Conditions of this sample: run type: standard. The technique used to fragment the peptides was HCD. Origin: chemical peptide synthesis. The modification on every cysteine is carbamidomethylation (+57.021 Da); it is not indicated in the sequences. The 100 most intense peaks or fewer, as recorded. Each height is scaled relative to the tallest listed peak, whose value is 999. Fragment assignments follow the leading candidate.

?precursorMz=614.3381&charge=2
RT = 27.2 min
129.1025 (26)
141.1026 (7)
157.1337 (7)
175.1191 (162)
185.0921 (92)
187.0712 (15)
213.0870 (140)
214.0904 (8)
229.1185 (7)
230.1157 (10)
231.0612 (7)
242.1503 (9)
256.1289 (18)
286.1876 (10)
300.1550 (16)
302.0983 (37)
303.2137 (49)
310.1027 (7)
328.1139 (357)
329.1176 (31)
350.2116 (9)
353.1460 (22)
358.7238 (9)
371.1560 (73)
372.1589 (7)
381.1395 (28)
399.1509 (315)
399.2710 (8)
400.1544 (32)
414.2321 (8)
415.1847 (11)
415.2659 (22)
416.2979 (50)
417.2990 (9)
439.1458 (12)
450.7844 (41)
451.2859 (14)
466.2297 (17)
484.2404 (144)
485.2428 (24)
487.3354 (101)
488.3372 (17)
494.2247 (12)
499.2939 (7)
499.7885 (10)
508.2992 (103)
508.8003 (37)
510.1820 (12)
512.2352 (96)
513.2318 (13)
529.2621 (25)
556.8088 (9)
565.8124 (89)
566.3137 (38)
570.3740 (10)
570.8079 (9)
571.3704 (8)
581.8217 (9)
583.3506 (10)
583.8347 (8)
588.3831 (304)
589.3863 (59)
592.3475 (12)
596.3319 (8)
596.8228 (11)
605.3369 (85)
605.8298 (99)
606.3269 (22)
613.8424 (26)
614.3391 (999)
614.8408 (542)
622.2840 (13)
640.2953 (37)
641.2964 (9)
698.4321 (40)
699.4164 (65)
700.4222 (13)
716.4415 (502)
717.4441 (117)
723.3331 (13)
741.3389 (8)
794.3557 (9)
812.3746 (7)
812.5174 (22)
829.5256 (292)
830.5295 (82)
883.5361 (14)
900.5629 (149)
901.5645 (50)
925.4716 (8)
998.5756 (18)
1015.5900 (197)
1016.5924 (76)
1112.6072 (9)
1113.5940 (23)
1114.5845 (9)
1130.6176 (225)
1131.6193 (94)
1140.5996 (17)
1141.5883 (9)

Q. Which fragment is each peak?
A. 175.1191 y1+, 303.2137 y2+, 416.2979 y3+, 487.3354 y4+, 588.3831 y5+, 716.4415 y6+, 358.7238 y6++, 829.5256 y7+, 415.2659 y7++, 900.5629 y8+, 450.7844 y8++, 1015.5900 y9+, 508.2992 y9++, 1130.6176 y10+, 565.8124 y10++, 213.0870 b2+, 328.1139 b3+, 399.1509 b4+, 512.2352 b5+, 640.2953 b6+, 741.3389 b7+, 812.3746 b8+, 925.4716 b9+, 286.1876 y2-NH3+, 399.2710 y3-NH3+, 570.3740 y5-H2O+, 698.4321 y6-H2O+, 699.4164 y6-NH3+, 350.2116 y6-NH3++, 883.5361 y8-NH3+, 499.2939 y9-H2O++, 499.7885 y9-NH3++, 1112.6072 y10-H2O+, 1113.5940 y10-NH3+, 556.8088 y10-H2O++, 310.1027 b3-H2O+, 381.1395 b4-H2O+, 494.2247 b5-H2O+, 622.2840 b6-H2O+, 723.3331 b7-H2O+, 185.0921 a2+, 371.1560 a4+, 484.2404 a5+, 605.3369 prec-H2O++, 605.8298 prec-NH3++, 614.3391 prec++, 187.0712 int DA, 230.1157 int QT, 231.0612 int DD, 242.1503 int LQ, 300.1550 int DAL, 302.0983 int DDA, 414.2321 int ALQT, 415.1847 int DDAL, 214.0904 b2+ isotope, 329.1176 b3+ isotope, 372.1589 a4+ isotope, 400.1544 b4+ isotope, 417.2990 y3+ isotope, 451.2859 y8++ isotope, 485.2428 a5+ isotope, 488.3372 y4+ isotope, 508.8003 y9++ isotope, 566.3137 y10++ isotope, 589.3863 y5+ isotope, 606.3269 prec-NH3++ isotope, 614.8408 prec++ isotope, 641.2964 b6+ isotope, 700.4222 y6-NH3+ isotope, 717.4441 y6+ isotope, 830.5295 y7+ isotope, 901.5645 y8+ isotope, 1016.5924 y9+ isotope, 1131.6193 y10+ isotope

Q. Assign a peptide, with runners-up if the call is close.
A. PDDALQTALKR [0.99]

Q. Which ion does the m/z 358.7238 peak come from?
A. Ion y6++ is the peak at m/z 358.7238: the last 6 residues (QTALKR), charge 2+.

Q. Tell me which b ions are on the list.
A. b2, b3, b4, b5, b6, b7, b8 and b9.

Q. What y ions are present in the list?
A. y1, y2, y3, y4, y5, y6, y7, y8, y9 and y10.

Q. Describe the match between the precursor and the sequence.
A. From the calculated m/z, 614.3382, an error of -0.2 ppm follows.